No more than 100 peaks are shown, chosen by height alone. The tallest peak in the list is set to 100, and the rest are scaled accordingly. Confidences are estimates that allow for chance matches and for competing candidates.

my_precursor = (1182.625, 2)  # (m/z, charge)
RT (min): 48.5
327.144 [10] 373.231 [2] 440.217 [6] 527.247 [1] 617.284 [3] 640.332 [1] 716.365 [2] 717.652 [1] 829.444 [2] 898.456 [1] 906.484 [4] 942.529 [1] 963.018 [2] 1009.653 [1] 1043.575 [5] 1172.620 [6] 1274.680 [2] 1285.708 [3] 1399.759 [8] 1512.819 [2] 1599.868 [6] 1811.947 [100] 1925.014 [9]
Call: YYILPDSLNLETLLVEDTPR - confident, 99%
Modified residues: none | Molecular formula: C108H170N24O35 | Intensity explained: 91% | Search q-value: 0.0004 | Order taken from the database: Y1-I3, P5-D6, E16-R20
Annotation:
  440.22 b3
  527.25 PDSLN internal
  617.28 y5
  640.33 PDSLNL internal
  716.37 y6
  829.44 y7
  906.48 y16++
  942.53 y8
  963.02 y17++
  1043.58 y9
  1172.62 y10
  1285.71 y11
  1399.76 y12
  1512.82 y13
  1599.87 y14
  1811.95 y16
  1925.01 y17

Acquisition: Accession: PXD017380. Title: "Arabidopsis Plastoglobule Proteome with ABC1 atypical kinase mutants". Taxon: Arabidopsis thaliana. Experimental condition: strain: Col-0; time: 2.5 weeks growth; medium: soil, 16 hour photoperiod. Proteolysis was carried out with trypsin. Mass spectrometer used: Q Exactive.